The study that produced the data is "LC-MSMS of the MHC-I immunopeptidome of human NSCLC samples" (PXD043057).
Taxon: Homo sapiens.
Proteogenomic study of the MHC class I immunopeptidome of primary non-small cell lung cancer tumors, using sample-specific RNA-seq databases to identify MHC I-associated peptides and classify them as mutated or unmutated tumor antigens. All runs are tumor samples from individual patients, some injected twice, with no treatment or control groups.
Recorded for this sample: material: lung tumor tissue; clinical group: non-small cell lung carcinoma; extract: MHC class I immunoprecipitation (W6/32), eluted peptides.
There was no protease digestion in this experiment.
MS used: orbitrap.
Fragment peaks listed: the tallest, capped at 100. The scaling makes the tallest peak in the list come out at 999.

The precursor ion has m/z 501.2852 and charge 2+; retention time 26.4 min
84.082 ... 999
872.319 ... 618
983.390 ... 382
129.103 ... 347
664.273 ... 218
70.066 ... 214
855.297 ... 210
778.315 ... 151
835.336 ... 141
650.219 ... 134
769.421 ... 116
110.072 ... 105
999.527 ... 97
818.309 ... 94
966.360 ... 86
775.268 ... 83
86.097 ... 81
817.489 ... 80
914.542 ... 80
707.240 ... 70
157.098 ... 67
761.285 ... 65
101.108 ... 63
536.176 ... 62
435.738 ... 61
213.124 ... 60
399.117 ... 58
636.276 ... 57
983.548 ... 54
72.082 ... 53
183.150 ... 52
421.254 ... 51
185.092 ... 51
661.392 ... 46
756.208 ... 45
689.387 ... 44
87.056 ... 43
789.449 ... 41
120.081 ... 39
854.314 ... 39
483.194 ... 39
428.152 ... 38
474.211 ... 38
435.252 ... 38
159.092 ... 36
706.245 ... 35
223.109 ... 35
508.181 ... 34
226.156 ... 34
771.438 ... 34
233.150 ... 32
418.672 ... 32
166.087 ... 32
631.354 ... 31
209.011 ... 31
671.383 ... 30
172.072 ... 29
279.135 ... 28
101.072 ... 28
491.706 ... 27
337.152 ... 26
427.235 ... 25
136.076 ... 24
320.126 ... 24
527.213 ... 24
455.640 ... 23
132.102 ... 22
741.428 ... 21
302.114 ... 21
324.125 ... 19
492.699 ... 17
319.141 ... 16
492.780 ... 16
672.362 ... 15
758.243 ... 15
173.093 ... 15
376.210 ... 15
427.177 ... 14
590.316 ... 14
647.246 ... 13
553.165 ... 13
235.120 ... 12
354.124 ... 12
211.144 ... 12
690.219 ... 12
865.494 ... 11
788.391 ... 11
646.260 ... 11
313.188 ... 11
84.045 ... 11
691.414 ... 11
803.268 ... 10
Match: SPKVNKDTL
Certainty: almost certain, 99%
Also possible: n/a
Molecular formula: C43H76N12O15; Calculated monoisotopic mass: 1000.5553 Da; Explained intensity: 33%; Backbone bonds with an ion: 6 of 8; From protein: Protein NLRC5 (NLRC5, Q86WI3); Protein positions: 529-537; Residues the ladder does not order: N5-D7
Ion assignments:
* 132.102 = y1
* 233.150 = y2
* 590.316 = y5
* 689.387 = y6
* 817.489 = y7
* 914.542 = y8
* 185.092 = b2
* 313.188 = b3
* 769.421 = b7
* 435.738 = b8++
* 671.383 = y6-H2O
* 672.362 = y6-NH3
* 376.210 = b7-H2O++
* 157.098 = a2
* 741.428 = a7
* 492.780 = p-NH3++
* 70.066 = Imm-P
* 72.082 = Imm-V
* 84.082 = Imm-K-NH3
* 86.097 = Imm-L/I
* 87.056 = Imm-N
* 101.108 = Imm-K